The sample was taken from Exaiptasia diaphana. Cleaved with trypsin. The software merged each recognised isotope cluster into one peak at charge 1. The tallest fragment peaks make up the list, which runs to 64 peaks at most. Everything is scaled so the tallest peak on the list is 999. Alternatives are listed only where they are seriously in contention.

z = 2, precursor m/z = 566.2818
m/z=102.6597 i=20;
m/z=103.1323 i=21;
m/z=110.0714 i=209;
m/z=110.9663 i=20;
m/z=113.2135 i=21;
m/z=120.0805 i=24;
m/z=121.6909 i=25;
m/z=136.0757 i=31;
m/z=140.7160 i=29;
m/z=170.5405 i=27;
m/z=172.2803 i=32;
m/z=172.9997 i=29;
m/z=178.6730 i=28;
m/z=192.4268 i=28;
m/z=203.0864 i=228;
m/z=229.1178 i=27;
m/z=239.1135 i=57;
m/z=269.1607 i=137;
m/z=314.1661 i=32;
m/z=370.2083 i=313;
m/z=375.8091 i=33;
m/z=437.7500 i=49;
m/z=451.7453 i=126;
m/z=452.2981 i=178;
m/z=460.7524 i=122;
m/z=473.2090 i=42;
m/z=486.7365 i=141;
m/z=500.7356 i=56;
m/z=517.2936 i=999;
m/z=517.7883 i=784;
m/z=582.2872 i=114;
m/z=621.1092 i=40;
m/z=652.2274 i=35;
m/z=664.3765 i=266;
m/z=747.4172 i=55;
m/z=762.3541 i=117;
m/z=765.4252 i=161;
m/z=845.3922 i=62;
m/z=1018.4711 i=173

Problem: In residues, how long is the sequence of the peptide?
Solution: 9 residues.

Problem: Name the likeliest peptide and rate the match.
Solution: RIS(ph)IPDTHL
Estimated confidence: very high, 98%

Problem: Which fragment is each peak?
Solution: 110.0714 Imm-H; 239.1135 int TH; 269.1607 y2; 370.2083 y3; 451.7453 b8-H3PO4++; 452.2981 b4-H3PO4; 500.7356 b8++; 517.2936 precursor-H3PO4++; 582.2872 y5; 664.3765 b6-H3PO4; 762.3541 b6; 765.4252 b7-H3PO4; 845.3922 b7-H2O

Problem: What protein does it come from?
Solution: Adhesion G-protein coupled receptor V1-like (A0A913YWJ2), residues 5538 to 5546.

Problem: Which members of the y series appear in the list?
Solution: y2, y3 and y5.